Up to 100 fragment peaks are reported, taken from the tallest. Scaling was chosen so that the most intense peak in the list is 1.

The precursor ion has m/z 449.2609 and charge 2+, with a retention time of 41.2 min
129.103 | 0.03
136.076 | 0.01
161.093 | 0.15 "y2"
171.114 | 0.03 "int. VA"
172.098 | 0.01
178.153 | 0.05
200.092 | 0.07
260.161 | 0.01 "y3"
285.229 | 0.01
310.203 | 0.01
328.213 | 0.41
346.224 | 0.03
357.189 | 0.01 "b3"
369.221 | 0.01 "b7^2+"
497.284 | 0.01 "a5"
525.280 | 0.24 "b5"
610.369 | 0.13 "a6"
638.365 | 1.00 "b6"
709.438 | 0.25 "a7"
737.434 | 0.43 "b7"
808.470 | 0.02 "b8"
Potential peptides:
#1 REAPALVAA, 0.99
Formula: C39H68N12O12
Calculated mass: 896.5080 Da
Precursor error: -0.8 ppm
Share of listed intensity explained: 78%
Bonds covered: 5 of 8
Organism: Homo sapiens

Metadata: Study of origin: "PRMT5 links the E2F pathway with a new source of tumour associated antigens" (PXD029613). organism=Homo sapiens. The peptides were measured without protease digestion. MS instrument: Orbitrap Fusion Lumos.